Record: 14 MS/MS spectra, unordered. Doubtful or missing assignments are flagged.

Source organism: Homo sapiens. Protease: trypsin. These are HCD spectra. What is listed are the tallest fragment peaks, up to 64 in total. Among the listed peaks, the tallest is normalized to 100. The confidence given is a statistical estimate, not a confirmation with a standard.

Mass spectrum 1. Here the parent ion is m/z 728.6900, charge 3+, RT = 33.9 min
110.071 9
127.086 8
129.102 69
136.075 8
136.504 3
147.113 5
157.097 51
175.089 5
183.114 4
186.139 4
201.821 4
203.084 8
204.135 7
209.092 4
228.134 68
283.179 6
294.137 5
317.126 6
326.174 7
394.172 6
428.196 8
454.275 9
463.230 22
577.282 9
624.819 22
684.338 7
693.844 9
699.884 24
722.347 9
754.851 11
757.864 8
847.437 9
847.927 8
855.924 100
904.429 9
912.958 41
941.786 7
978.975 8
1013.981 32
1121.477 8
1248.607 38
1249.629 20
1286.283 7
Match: GVAMNPVEHPFGGGNHQHIGK as its M+1 isotope
Match confidence: fairly confident
Alternative assignments: none found
Peak labels: 110.071 = immonium H, 129.102 = a2, 147.113 = y1, 157.097 = b2, 175.089 = int. AM-28, 203.084 = int. AM, 204.135 = y2, 228.134 = b3, 317.126 = int. AMN, 454.275 = y4, 463.230 = int. PVEH, 624.819 = y12^2, 722.347 = parent-18^3, 757.864 = y14^2, 855.924 = y16^2, 904.429 = y17-17^2, 912.958 = y17^2, 1013.981 = y19^2, 1248.607 = y12

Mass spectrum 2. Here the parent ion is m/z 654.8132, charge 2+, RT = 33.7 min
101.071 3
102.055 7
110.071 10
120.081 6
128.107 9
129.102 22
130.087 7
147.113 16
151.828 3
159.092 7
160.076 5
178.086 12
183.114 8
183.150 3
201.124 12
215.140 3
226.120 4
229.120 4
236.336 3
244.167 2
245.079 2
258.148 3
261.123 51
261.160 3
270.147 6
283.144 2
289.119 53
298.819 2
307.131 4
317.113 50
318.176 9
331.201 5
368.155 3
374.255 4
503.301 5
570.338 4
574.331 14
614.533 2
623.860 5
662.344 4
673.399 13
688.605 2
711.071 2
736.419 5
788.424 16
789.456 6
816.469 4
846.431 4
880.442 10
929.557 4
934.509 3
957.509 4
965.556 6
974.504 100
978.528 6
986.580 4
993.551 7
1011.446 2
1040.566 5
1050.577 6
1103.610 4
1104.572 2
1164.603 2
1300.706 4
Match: [Acetyl]-YEWDVAEARK
Match confidence: confident
Alternative assignments: none found
Peak labels: 102.055 = immonium E, 129.102 = y1-18, 130.087 = y1-17, 147.113 = y1, 159.092 = immonium W, 178.086 = a1, 307.131 = a2, 317.113 = b2-18, 374.255 = y3, 574.331 = y5, 673.399 = y6, 788.424 = y7, 974.504 = y8

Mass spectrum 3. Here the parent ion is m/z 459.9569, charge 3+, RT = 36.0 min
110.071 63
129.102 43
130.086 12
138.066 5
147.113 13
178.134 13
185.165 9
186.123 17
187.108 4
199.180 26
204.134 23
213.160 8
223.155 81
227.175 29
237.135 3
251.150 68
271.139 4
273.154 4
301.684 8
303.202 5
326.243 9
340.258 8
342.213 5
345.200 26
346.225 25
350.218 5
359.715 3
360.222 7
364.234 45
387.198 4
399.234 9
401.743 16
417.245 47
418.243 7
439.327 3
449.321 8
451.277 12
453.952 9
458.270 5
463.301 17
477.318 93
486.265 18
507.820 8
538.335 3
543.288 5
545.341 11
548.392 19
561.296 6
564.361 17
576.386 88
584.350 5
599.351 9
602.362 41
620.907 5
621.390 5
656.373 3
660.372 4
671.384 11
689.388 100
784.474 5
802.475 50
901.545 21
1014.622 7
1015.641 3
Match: HIILVLSGKGGVGK
Match confidence: confident
Alternative assignments: none found
Peak labels: 110.071 = immonium H, 129.102 = y1-18, 130.086 = y1-17, 147.113 = y1, 185.165 = int. LV-28, 186.123 = y2-18, 187.108 = y2-17, 199.180 = int. II-28, 204.134 = y2, 213.160 = int. LV, 223.155 = a2, 227.175 = int. II, 251.150 = b2, 271.139 = int. GGVG, 273.154 = int. SGK, 301.684 = y7^2, 303.202 = y3, 326.243 = int. ILV, 340.258 = int. IIL, 342.213 = y4-18, 345.200 = y8^2, 346.225 = b3-18, 360.222 = y4, 364.234 = b3, 401.743 = y9^2, 417.245 = y5, 439.327 = int. IILV, 449.321 = a4, 451.277 = y10^2, 453.952 = parent-18^3, 477.318 = b4, 507.820 = y11^2, 538.335 = b11^2, 545.341 = y6, 548.392 = a5, 564.361 = y12^2, 576.386 = b5, 602.362 = y7, 620.907 = y13^2, 671.384 = y8-18, 689.388 = y8, 784.474 = y9-18, 802.475 = y9, 901.545 = y10, 1014.622 = y11

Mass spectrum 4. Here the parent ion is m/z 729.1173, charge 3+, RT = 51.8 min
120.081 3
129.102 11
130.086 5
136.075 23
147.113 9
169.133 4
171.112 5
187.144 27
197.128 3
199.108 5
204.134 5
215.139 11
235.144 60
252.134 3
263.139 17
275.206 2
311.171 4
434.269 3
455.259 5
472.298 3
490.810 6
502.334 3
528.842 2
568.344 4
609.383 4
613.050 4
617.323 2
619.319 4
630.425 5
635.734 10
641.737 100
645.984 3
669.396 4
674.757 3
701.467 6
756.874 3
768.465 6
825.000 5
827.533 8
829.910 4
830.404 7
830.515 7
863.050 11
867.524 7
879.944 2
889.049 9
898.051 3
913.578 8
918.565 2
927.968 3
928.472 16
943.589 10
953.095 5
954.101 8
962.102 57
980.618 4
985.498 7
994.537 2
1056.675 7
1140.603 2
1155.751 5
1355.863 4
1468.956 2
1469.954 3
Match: YVPTAGKLTVVILEAKNLKK
Match confidence: confident
Alternative assignments: none found
Peak labels: 129.102 = y1-18, 130.086 = y1-17, 136.075 = immonium Y, 147.113 = y1, 169.133 = int. VP-28, 171.112 = int. PT-28, 187.144 = int. LT-28, 197.128 = int. VP, 199.108 = int. PT, 215.139 = int. LT, 235.144 = a2, 263.139 = b2, 275.206 = y2, 455.259 = int. PTAGK, 472.298 = y8^2, 502.334 = y4, 528.842 = y9^2, 568.344 = int. PTAGKL, 609.383 = y17^3, 630.425 = y5, 641.737 = y18^3, 674.757 = y19^3, 701.467 = y6, 827.533 = y15^2, 830.515 = y7, 863.050 = y16^2, 913.578 = y17^2, 943.589 = y8, 953.095 = y18-18^2, 962.102 = y18^2, 1056.675 = y9, 1155.751 = y10, 1355.863 = y12, 1468.956 = y13, 1469.954 = y13+i

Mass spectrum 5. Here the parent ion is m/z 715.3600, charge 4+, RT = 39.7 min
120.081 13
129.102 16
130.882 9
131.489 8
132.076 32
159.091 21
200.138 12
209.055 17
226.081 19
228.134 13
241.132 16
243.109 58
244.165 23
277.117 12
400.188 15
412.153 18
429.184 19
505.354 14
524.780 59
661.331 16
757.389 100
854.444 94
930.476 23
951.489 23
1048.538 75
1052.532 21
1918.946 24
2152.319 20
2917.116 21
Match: NQWVNLNEPEEEKKAPPPPPTSMPK as its M+1 isotope
Match confidence: fairly confident
Alternative assignments: none found
Peak labels: 129.102 = y1-18, 159.091 = immonium W, 200.138 = int. KA, 226.081 = b2-17, 228.134 = int. NL, 243.109 = b2, 244.165 = y2, 429.184 = b3, 524.780 = y10^2, 757.389 = y7, 854.444 = y8, 930.476 = y17^2, 951.489 = y9, 1048.538 = y10

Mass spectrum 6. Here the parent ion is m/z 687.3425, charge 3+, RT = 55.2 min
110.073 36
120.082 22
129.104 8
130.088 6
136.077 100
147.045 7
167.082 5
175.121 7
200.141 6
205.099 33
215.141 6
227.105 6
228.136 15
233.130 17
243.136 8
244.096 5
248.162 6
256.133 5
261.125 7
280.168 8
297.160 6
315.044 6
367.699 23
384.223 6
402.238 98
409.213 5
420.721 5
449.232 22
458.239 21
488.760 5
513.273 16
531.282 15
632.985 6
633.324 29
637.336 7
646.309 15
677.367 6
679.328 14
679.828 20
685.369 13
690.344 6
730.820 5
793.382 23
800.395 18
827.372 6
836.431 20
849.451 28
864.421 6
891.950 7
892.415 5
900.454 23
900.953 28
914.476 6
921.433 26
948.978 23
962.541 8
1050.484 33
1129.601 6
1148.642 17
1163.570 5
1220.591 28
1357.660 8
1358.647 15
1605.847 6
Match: [Acetyl]-YPSLSIHGIEGAFDEPGTK
Match confidence: confident
Alternative assignments: none found
Peak labels: 110.073 = immonium H, 120.082 = immonium F, 129.104 = y1-18, 130.088 = y1-17, 136.077 = immonium Y, 215.141 = int. IE-28, 227.105 = int. EP, 243.136 = int. IE, 248.162 = y2, 256.133 = int. PGT, 384.223 = y4-18, 402.238 = y4, 420.721 = b7^2, 449.232 = b8^2, 513.273 = y5-18, 531.282 = y5, 646.309 = y6, 679.328 = y13^2, 679.828 = y13^2+i, 685.369 = b6-18, 793.382 = y7, 864.421 = y8, 921.433 = y9, 1050.484 = y10, 1163.570 = y11, 1220.591 = y12, 1357.660 = y13

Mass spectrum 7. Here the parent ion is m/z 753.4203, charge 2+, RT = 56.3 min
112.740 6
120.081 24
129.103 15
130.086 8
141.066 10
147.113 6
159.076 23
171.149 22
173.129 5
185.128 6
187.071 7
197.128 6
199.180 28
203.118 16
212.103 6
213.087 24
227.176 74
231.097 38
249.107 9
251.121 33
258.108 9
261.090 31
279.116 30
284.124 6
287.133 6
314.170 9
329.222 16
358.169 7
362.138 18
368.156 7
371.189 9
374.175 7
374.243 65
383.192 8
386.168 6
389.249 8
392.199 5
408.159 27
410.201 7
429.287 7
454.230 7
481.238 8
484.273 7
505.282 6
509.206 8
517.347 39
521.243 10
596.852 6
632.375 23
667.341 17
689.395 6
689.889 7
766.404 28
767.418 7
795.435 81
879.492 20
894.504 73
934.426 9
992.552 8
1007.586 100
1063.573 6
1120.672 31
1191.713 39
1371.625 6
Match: GAN[Deamidated]AALLVYDITRK
Match confidence: confident
Alternative assignments: none found
Peak labels: 129.103 = y1-18, 130.086 = y1-17, 147.113 = y1, 258.108 = int. AN[Deamidated]A, 368.156 = b5-18, 386.168 = b5, 481.238 = b6-18, 517.347 = y4, 632.375 = y5, 689.395 = y12^2, 795.435 = y6, 894.504 = y7, 1007.586 = y8, 1120.672 = y9, 1191.713 = y10

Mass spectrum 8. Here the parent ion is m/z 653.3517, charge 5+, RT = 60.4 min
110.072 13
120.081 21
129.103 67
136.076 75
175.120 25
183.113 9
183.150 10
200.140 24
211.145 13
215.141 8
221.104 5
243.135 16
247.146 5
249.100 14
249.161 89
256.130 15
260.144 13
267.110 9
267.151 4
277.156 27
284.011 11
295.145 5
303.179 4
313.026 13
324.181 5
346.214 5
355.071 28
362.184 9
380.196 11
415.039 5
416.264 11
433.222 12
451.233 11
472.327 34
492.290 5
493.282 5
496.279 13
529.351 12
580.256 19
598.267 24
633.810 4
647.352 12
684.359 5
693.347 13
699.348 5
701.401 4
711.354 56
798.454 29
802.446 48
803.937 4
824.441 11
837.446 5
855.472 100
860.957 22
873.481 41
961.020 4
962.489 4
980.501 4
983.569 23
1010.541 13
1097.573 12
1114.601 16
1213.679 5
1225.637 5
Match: IYLNGDGTGRGTHLSLFFVVMKGPNDALLR as its M+1 isotope
Match confidence: fairly confident
Alternative assignments: none found
Peak labels: 110.072 = immonium H, 120.081 = immonium F, 136.076 = immonium Y, 175.120 = y1, 247.146 = int. FV, 249.161 = a2, 260.144 = int. MK, 267.151 = int. FF-28, 277.156 = b2, 295.145 = int. FF, 346.214 = int. FVV, 472.327 = y4, 492.290 = y9^2, 493.282 = int. FFVV, 701.401 = y6, 798.454 = y7, 855.472 = y8, 983.569 = y9, 1097.573 = y10-17, 1114.601 = y10, 1213.679 = y11

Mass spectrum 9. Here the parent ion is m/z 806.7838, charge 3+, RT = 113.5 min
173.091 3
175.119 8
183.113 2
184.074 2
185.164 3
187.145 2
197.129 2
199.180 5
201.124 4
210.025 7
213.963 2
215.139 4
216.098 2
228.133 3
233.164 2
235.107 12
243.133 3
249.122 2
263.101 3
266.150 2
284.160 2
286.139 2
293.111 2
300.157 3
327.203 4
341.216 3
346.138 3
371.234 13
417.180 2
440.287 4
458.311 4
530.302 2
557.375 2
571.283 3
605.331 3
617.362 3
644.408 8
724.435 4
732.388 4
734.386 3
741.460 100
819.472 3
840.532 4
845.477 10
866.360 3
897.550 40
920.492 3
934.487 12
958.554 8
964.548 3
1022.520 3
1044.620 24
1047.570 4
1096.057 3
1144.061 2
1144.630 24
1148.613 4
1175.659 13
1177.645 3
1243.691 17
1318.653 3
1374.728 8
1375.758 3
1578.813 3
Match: KDLFLDLIADVMFGVPSVIVAR
Match confidence: confident
Alternative assignments: none found
Peak labels: 175.119 = y1, 197.129 = int. VP, 266.150 = int. VPS-18, 284.160 = int. VPS, 286.139 = int. ADV, 300.157 = int. IAD, 371.234 = y7^2, 417.180 = int. ADVM, 458.311 = y4, 557.375 = y5, 617.362 = b5, 644.408 = y6, 724.435 = y7-17, 732.388 = b6, 741.460 = y7, 840.532 = y8, 845.477 = b7, 897.550 = y9, 958.554 = b8, 1044.620 = y10, 1144.630 = b10, 1175.659 = y11, 1243.691 = b11, 1374.728 = b12, 1578.813 = b14

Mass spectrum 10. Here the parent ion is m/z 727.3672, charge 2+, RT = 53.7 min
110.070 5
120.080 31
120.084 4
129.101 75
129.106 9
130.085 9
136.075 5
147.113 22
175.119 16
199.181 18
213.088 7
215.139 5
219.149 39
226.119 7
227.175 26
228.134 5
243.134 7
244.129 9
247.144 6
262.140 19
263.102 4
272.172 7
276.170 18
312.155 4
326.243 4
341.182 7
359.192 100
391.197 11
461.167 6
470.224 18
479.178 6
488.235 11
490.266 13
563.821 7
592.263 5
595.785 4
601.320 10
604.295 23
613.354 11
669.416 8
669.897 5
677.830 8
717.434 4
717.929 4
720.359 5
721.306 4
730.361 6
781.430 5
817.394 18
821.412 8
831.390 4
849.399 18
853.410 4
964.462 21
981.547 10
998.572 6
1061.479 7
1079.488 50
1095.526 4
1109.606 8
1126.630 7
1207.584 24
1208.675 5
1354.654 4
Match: VFKDFSELEPDK
Match confidence: confident
Alternative assignments: none found
Peak labels: 120.080 = immonium F, 129.101 = y1-18, 130.085 = y1-17, 147.113 = y1, 213.088 = int. PD, 215.139 = int. EL-28, 219.149 = a2, 243.134 = int. EL, 244.129 = y2-18, 247.144 = b2, 262.140 = y2, 263.102 = int. DF, 276.170 = int. FK, 341.182 = y3-18, 359.192 = y3, 391.197 = int. FKD, 470.224 = y4-18, 479.178 = int. DFSE, 488.235 = y4, 490.266 = b4, 595.785 = y10-17^2, 601.320 = y5, 604.295 = y10^2, 677.830 = y11^2, 730.361 = y6, 817.394 = y7, 853.410 = b7, 964.462 = y8, 1061.479 = y9-18, 1079.488 = y9, 1095.526 = b9, 1207.584 = y10, 1354.654 = y11

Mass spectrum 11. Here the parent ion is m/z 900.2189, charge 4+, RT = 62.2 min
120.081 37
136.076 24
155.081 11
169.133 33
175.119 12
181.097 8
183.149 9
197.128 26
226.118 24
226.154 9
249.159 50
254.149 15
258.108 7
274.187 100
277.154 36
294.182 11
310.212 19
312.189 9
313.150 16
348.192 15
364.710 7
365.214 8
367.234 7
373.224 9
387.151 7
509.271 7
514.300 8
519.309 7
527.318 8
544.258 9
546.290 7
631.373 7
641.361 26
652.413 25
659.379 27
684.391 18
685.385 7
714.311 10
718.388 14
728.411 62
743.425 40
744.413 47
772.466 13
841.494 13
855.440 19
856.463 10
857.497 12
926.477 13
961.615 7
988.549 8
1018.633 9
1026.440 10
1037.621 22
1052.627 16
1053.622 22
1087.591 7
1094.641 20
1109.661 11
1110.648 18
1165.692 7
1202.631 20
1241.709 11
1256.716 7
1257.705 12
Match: YIAPTILTDVDPQSPVMQ[Deamidated]EEIFGPVLPIVC[Carbamidomethyl]VR
Match confidence: tentative
Alternative assignments: YIAPTILTDVDPQ[Deamidated]SPVMQEEIFGPVLPIVC[Carbamidomethyl]VR, doubtful; YIAPTILTDVDPQSPVMQEEIFGPVLPIVC[Carbamidomethyl]VR as its M+1 isotope, doubtful
Peak labels for the leading candidate: 120.081 = immonium F, 136.076 = immonium Y, 155.081 = int. GP, 169.133 = int. PV-28, 175.119 = y1, 197.128 = int. PV, 226.118 = int. PQ, 249.159 = a2, 254.149 = int. GPV, 274.187 = y2, 277.154 = b2, 294.182 = int. PTI-18, 310.212 = int. PVL, 312.189 = int. PTI, 313.150 = int. PQS, 348.192 = b3, 367.234 = int. GPVL, 509.271 = int. PQSPV, 546.290 = b5, 641.361 = b6-18, 659.379 = b6, 743.425 = y6, 772.466 = b7, 988.549 = b9, 1052.627 = y9, 1087.591 = b10, 1109.661 = y10, 1202.631 = b11, 1256.716 = y11

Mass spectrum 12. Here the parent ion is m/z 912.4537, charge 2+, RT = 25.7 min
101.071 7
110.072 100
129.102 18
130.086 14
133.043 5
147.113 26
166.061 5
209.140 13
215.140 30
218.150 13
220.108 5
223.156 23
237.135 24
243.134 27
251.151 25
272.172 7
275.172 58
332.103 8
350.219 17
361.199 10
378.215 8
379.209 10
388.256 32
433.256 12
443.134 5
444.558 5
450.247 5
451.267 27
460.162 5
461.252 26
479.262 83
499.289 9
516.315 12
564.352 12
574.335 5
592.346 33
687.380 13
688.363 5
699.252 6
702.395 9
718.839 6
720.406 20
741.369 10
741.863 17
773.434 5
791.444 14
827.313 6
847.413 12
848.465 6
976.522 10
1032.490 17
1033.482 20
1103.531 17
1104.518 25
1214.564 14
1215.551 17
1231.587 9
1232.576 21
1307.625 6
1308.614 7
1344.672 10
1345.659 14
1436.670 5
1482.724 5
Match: EIVHLQAGQC[Carbamidomethyl]GN[Deamidated]QIGAK
Match confidence: leaning
Alternative assignments: EIVHLQAGQ[Deamidated]C[Carbamidomethyl]GNQIGAK, doubtful
The peaks do not settle the modification site.
Peak labels for the leading candidate: 101.071 = immonium Q, 110.072 = immonium H, 129.102 = y1-18, 130.086 = y1-17, 133.043 = immonium C(cam), 147.113 = y1, 209.140 = int. VH-28, 215.140 = a2, 218.150 = y2, 223.156 = int. HL-28, 237.135 = int. VH, 243.134 = b2, 251.151 = int. HL, 275.172 = y3, 350.219 = int. IVH, 379.209 = int. HLQ, 388.256 = y4, 450.247 = int. HLQA, 451.267 = a4, 461.252 = b4-18, 479.262 = b4, 499.289 = y5-17, 516.315 = y5, 564.352 = a5, 574.335 = b5-18, 592.346 = b5, 688.363 = y7, 702.395 = b6-18, 718.839 = b13^2, 720.406 = b6, 741.863 = y14^2, 773.434 = b7-18, 791.444 = b7, 848.465 = b8, 976.522 = b9, 1033.482 = y10, 1104.518 = y11, 1215.551 = y12-17, 1232.576 = y12, 1308.614 = b12, 1345.659 = y13, 1436.670 = b13, 1482.724 = y14

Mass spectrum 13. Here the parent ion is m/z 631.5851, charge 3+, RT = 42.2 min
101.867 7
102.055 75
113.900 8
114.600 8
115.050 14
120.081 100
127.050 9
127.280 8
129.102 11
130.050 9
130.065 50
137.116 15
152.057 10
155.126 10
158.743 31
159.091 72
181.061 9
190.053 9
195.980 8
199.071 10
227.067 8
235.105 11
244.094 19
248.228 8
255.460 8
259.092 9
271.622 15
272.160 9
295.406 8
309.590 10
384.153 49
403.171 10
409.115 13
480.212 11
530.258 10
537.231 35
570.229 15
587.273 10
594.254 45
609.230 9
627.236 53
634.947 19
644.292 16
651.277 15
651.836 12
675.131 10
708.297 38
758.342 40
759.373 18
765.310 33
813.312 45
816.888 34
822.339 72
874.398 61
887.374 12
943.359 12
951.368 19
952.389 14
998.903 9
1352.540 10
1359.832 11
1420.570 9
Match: QDPGDNWEEGGGGGGGM[Oxidation]EK
Match confidence: confident
Alternative assignments: none found
Peak labels: 102.055 = immonium E, 129.102 = y1-18, 159.091 = immonium W, 227.067 = b2-17, 244.094 = b2, 384.153 = int. PGDN, 480.212 = y4, 530.258 = y6-64, 537.231 = y5, 570.229 = int. PGDNW, 587.273 = y7-64, 594.254 = y6, 609.230 = b6-18, 627.236 = b6, 651.277 = y7, 708.297 = y8, 758.342 = y10-64, 765.310 = y9, 813.312 = b7, 822.339 = y10, 951.368 = y11

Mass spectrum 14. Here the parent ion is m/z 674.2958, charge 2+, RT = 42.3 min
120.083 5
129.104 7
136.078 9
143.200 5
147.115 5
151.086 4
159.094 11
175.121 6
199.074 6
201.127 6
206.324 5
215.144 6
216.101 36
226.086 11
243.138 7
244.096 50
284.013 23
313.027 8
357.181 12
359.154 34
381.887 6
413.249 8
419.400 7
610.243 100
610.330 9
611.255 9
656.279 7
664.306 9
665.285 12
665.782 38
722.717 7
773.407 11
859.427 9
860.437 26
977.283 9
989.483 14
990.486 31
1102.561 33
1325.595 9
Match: [Carbamyl]-N[Deamidated]SLESYAFNMK
Match confidence: tentative
Alternative assignments: none found
Peak labels: 120.083 = immonium F, 129.104 = y1-18, 136.078 = immonium Y, 147.115 = y1, 359.154 = b3, 665.285 = parent-18^2, 665.782 = parent-17^2